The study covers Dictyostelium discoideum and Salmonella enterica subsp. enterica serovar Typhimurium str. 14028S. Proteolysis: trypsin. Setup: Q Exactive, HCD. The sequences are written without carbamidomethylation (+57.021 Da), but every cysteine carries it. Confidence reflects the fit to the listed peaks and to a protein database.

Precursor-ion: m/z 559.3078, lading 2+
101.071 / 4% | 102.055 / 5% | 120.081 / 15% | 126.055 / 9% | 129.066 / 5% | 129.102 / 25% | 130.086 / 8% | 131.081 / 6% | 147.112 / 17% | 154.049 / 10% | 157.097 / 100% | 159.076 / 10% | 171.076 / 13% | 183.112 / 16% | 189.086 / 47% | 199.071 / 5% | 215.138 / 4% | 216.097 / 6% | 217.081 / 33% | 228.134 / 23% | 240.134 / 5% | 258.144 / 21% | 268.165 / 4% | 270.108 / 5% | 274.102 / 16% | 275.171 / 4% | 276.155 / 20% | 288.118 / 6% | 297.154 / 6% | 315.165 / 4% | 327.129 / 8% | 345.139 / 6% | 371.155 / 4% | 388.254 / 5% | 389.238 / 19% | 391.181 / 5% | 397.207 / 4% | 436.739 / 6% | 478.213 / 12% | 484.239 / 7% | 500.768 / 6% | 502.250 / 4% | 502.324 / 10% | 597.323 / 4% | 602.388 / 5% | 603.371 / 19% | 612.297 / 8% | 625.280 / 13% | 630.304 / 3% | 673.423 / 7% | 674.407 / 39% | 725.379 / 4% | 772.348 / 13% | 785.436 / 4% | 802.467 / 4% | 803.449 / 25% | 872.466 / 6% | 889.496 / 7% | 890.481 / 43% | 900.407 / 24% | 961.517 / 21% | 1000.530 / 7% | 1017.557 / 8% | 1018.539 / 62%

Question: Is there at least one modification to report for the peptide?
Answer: Yes, report deamidation on Q10.

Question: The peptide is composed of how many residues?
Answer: Residue count: 11.

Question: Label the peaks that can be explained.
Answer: 157.10 b2, 1018.54 y10, 189.09 SE-CO internal, 890.48 y8, 674.41 y6, 217.08 SE internal, 129.10 a2, 803.45 y7, 228.13 b3, 258.14 y2-H2O, 961.52 y9, 276.16 y2, 603.37 y5, 389.24 y3, 147.11 y1, 502.32 y4, 159.08 AS internal, 130.09 y1-NH3, 1000.53 y10-H2O, 216.10 GAS internal, 500.77 y10-H2O^2, 288.12 ASE internal, 872.47 y8-H2O, 345.14 GASE internal, 131.08 AS-CO internal, 436.74 y8-H2O^2, 297.15 b4-H2O, 270.11 ASE-H2O internal, 199.07 SE-H2O internal, 129.07 GA internal, 102.06 immonium E, 101.07 GA-CO internal, 315.17 b4, 785.44 y7-H2O, 215.14 TL internal

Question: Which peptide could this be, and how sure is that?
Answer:
  VGASEATLLQ(deam)K, secure

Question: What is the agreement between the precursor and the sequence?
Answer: Error in ppm: -1.4 (calculated m/z 559.3086).

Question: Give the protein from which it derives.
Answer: Large ribosomal subunit protein uL10 (rplp0, P22685, Dictyostelium discoideum), residues 166 to 176.